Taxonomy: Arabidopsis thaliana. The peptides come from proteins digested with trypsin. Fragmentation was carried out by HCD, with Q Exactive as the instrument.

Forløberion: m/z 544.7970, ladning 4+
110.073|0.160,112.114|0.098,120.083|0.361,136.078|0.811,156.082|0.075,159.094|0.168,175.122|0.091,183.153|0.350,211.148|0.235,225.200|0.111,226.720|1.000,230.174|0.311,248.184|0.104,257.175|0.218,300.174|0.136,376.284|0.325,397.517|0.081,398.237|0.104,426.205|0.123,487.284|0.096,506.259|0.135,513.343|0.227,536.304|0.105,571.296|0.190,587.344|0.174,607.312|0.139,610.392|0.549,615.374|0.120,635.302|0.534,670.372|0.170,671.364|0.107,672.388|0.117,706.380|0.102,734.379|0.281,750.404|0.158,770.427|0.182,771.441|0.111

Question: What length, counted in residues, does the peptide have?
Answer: Peptide length = 13 residues.

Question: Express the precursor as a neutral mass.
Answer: It comes to 2175.159 Da, via (m/z − 1.00728) × 4.

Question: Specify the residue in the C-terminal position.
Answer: K = lysine.

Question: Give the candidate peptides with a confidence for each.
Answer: [TMT6plex]-EM[Oxidation]EVYPIWLC[Carbamidomethyl]PHK[TMT6plex]
Match probability: 0.99
Lower-ranked matches: none close

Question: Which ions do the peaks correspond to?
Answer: 110.073 is immonium H; 136.078 is immonium Y; 159.094 is immonium W; 183.153 is internal-PI-CO; 211.148 is internal-PI; 230.174 is whole tag; 257.175 is y2²⁺; 300.174 is internal-IW; 376.284 is y1; 506.259 is b2; 513.343 is y2; 571.296 is b3-CH4SO; 607.312 is a3; 610.392 is y3; 635.302 is b3; 670.372 is b4-CH4SO; 706.380 is a4; 734.379 is b4; 770.427 is y4; 771.441 is y10²⁺

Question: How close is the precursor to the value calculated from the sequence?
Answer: m/z (calc) = 544.7888; error = +15.0 ppm.

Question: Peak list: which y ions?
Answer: y1, y2, y3, y4 and y10.

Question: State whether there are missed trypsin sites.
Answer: Zero.

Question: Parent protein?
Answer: Delta(24)-sterol reductase (DIM, Q39085), residues 412 to 424.